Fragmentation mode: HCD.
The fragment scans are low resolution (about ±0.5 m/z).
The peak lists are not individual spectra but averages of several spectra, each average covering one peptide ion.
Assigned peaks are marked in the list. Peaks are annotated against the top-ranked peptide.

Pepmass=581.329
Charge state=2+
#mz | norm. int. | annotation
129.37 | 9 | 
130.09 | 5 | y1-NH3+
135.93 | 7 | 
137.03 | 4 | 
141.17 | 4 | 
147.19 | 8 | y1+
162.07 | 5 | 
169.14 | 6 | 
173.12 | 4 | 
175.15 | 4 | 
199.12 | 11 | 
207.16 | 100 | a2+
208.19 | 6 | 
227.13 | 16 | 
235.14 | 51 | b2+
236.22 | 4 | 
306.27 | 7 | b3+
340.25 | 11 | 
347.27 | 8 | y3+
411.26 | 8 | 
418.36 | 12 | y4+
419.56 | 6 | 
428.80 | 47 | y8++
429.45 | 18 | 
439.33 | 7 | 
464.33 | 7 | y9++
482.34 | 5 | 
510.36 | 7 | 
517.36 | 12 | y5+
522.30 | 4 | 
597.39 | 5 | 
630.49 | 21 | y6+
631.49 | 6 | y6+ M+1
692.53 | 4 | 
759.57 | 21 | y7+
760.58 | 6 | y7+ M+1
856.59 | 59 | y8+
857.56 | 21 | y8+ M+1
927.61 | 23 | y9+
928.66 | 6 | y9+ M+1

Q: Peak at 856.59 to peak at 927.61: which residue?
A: The peaks are 71.02 apart, matching alanine (A) with residue mass 71.04.

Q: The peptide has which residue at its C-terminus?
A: Lysine (K).

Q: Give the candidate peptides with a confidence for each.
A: SFAPELVASLK (confident)